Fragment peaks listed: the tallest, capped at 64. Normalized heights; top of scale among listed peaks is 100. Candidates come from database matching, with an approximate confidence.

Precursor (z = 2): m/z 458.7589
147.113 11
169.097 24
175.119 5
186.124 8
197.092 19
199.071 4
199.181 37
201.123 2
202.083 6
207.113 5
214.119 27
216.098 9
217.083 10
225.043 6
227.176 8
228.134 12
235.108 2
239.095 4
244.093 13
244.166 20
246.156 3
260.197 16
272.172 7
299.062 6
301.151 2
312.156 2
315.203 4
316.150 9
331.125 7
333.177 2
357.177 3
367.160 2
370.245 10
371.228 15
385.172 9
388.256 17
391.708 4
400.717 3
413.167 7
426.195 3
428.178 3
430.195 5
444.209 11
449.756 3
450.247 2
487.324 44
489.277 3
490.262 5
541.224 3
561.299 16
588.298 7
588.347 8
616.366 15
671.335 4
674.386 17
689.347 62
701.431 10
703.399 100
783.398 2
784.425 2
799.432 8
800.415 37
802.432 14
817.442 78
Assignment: VNSEVQLK
Confidence in the match: very high
Lower-ranked matches: -
Modifications: none | Chemical formula: C39H69N11O14 | Precursor mass error: +0.8 ppm | Explained intensity: 62% | Backbone bonds with an ion: 7 of 7 | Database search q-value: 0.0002 | Precursor neutral mass: 915.503 Da
Peak labels:
147.113 11 y1
169.097 24 ?
175.119 5 ?
186.124 8 a2
197.092 19 b2-NH3
199.071 4 int. SE-H2O
199.181 37 ?
201.123 2 ?
202.083 6 int. NS
207.113 5 ?
214.119 27 b2
216.098 9 ?
217.083 10 int. SE
225.043 6 ?
227.176 8 ?
228.134 12 int. VQ
235.108 2 ?
239.095 4 ?
244.093 13 ?
244.166 20 y4^2+
246.156 3 ?
260.197 16 y2
272.172 7 ?
299.062 6 ?
301.151 2 b3
312.156 2 ?
315.203 4 ?
316.150 9 int. SEV
331.125 7 int. NSE
333.177 2 ?
357.177 3 int. EVQ
367.160 2 ?
370.245 10 y3-H2O
371.228 15 y3-NH3
385.172 9 ?
388.256 17 y3
391.708 4 ?
400.717 3 ?
413.167 7 b4-NH3
426.195 3 ?
428.178 3 ?
430.195 5 b4
444.209 11 int. SEVQ
449.756 3 prec-H2O^2+
450.247 2 prec-NH3^2+
487.324 44 y4
489.277 3 ?
490.262 5 ?
541.224 3 ?
561.299 16 ?
588.298 7 ?
588.347 8 ?
616.366 15 y5
671.335 4 ?
674.386 17 ?
689.347 62 ?
701.431 10 ?
703.399 100 y6
783.398 2 ?
784.425 2 ?
799.432 8 y7-H2O
800.415 37 y7-NH3
802.432 14 ?
817.442 78 y7

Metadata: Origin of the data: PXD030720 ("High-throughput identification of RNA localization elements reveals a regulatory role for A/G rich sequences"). Biological source: Mus musculus. The peptides come from proteins digested with trypsin. MS used: Q Exactive HF. Fragments with a clear isotope pattern were recalculated as singly charged ions.